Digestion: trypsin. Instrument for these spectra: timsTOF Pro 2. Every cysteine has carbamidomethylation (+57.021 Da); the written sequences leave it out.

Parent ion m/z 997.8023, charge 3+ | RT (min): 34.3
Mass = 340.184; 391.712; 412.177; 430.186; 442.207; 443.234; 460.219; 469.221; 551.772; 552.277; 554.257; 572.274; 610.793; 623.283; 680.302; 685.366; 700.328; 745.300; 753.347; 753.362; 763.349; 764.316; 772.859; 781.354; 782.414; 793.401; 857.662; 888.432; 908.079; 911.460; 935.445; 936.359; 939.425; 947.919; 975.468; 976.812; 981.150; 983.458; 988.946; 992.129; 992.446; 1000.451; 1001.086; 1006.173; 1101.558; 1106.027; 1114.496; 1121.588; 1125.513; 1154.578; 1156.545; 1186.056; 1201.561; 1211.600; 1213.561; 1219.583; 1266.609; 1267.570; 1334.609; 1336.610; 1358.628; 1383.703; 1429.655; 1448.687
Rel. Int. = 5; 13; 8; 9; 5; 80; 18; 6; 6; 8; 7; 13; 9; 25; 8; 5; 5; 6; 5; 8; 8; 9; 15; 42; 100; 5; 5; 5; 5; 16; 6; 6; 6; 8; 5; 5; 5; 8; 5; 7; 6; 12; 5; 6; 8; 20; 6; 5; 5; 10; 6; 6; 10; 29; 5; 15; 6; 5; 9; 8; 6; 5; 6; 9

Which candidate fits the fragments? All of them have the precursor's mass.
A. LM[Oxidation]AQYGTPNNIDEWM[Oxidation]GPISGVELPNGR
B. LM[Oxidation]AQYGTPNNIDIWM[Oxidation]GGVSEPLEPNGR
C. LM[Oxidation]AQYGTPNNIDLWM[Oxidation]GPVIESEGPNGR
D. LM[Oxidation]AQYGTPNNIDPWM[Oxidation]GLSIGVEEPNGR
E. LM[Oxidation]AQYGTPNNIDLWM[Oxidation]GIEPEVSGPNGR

Chosen: B (LM[Oxidation]AQYGTPNNIDIWM[Oxidation]GGVSEPLEPNGR). Count of matched b and y ions: 12 for A, 20 for B, 15 for C, 12 for D and 15 for E.

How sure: 0.99
Labelled peaks:
443.234,y4
572.274,y5
685.366,y6
782.414,y7
391.712,y7^2
911.460,y8
1154.578,y11
1211.600,y12
1358.628,y13
772.859,y14^2
1106.027,y20^2
1156.545,y21^2
1266.609,y23^2
460.219,b4
623.283,b5
680.302,b6
781.354,b7
992.446,b9
1219.583,b11
1334.609,b12
442.207,b4-18
763.349,b7-18
764.316,b7-17
1201.561,b11-18
1429.655,b13-18
753.362,a7
992.129,p-17^3
340.184,internal EPL
554.257,internal PNNID